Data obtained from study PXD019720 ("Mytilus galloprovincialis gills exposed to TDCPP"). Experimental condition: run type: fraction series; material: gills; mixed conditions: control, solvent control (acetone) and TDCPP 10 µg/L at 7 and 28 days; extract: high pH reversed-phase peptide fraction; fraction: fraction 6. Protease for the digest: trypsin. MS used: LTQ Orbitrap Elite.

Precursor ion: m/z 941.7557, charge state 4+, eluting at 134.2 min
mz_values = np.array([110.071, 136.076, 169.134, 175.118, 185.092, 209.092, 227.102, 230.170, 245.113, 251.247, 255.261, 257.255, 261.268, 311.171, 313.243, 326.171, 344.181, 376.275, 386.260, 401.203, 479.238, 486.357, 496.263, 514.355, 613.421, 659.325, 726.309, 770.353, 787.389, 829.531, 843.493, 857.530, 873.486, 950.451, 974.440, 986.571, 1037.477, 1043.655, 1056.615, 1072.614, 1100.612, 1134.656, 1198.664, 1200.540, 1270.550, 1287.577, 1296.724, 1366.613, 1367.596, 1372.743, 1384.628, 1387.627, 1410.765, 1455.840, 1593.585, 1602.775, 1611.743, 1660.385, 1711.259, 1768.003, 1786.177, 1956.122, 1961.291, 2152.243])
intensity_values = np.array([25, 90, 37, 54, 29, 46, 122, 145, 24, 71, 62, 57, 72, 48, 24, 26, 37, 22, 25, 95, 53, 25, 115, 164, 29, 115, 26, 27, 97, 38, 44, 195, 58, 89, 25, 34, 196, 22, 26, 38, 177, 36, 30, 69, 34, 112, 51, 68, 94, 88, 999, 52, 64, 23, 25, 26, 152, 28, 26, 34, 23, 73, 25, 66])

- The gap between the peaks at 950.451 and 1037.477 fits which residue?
  The match is serine (S): gap 87.026, residue mass 87.032.

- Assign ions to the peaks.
  110.07: imm. H
136.08: imm. Y
175.12: y1
185.09: int(PS)
227.10: b2-H2O
230.17: intact tag
245.11: b2
311.17: int(NPV)
326.17: b3-H2O
344.18: b3
401.20: b4
479.24: y4-NH3
496.26: y4
514.36: int(GVK[TMT6plex])
613.42: int(VGVK[TMT6plex])
659.33: y5
726.31: int(PSYSYQ)
770.35: y6-NH3
787.39: y6
829.53: a6
857.53: b6
873.49: int(PTTTDK[TMT6plex])
950.45: y7
1037.48: y8
1200.54: y9
1270.55: y10-NH3
1287.58: y10
1366.61: y11-H2O
1367.60: y11-NH3
1372.74: b11
1384.63: y11
1611.74: y13

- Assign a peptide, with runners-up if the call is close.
  #1 [Acetyl]-TTVGVK[TMT6plex]PTTTDK[TMT6plex]INPVNIPSYSYQYPSHR | 0.99

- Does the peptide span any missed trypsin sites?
  1 altogether: after K12.

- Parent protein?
  TEPP protein (MGAL_10B057165, A0A8B6EWV8), residues 2 to 30; number of other genes with the same peptide: 1.

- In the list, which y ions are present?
  y1, y4, y5, y6, y7, y8, y9, y10, y11 and y13.

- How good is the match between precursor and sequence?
  Calculated m/z: 941.7569; error: -1.3 ppm.